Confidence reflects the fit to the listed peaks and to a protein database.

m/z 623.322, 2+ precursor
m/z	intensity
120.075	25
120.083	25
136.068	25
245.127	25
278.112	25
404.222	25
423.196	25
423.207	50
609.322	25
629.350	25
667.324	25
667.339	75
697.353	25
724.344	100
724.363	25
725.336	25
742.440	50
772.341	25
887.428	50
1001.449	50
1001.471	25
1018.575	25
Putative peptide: HVADPFGYNLL
Confidence: 0.80
Other possibilities: none of these [0.20]
Measured neutral mass: 1244.629 Da
Marked peaks:
120.083  Imm-F
423.196  b4
667.324  b6
724.344  b7
1001.449  b9

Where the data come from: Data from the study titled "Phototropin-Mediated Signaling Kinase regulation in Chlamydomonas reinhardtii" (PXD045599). The sample analysed here came from Chlamydomonas reinhardtii. The protein sample was treated with trypsin for digestion. Acquisition instrument: TripleTOF 5600.